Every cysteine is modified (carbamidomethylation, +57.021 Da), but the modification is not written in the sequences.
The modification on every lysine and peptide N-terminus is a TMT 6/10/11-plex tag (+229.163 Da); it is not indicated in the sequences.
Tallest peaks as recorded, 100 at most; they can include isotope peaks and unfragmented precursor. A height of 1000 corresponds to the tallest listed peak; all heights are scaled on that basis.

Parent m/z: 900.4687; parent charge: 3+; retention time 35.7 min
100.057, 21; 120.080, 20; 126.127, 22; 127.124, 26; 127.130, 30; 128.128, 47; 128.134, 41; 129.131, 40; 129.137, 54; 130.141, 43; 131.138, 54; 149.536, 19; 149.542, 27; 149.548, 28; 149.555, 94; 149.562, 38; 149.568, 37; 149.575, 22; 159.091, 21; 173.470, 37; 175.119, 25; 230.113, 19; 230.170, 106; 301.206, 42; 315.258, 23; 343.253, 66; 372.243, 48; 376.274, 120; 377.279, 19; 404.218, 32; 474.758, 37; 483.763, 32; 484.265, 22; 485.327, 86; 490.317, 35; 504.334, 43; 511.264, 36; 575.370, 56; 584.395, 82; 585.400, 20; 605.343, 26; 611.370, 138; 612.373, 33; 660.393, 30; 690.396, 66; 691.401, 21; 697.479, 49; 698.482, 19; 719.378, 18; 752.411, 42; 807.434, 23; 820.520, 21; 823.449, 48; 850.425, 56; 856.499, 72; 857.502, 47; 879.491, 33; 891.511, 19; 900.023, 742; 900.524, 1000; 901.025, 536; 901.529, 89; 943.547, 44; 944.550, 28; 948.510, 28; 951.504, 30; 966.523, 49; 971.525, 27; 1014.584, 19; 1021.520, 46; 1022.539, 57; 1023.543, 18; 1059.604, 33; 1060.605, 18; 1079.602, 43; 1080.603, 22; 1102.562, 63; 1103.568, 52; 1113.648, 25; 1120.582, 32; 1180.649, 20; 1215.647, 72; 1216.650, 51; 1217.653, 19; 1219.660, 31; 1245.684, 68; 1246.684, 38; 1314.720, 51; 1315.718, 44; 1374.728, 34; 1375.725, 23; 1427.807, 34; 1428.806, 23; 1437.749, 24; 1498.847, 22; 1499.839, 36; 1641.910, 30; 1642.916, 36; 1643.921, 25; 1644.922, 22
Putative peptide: GM[Oxidation]LLM[Oxidation]VDVVVNNMAQAFDNK (near certain, 99%)
Modified residues: oxidation on M2 and oxidation on M5 | Chemical formula: C111[13C]8H197N27[15N]2O35S3 | Precursor error: -2.1 ppm | Explained intensity: 17%
Peak annotations:
| m/z | ion |
|---|---|
| 120.08 | immonium F |
| 126.13 | reporter |
| 127.12 | reporter |
| 127.13 | reporter |
| 128.13 | reporter |
| 128.13 | reporter |
| 129.13 | reporter |
| 129.14 | reporter |
| 130.14 | reporter |
| 131.14 | reporter |
| 230.17 | cleaved tag |
| 376.27 | y1 |
| 377.28 | y1 isotope |
| 490.32 | y2 |
| 605.34 | y3 |
| 660.39 | b4 |
| 752.41 | y4 |
| 807.43 | b5 |
| 823.45 | y5 |
| 951.50 | y6 |
| 1021.52 | b7 |
| 1022.54 | y7 |
| 1023.54 | y7 isotope |
| 1120.58 | b8 |
| 1219.66 | b9 |

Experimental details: The material is from Thermochaetoides thermophila. Recorded for this sample: strain: CGMCC 3.17990; material: mycelium; medium: CCM medium; time: 3 days growth; temperature: 30, 50 and 55 °C mixed in one TMT set; fraction: 17. Protease: trypsin. Spectra from Q Exactive Plus, fragmentation method HCD.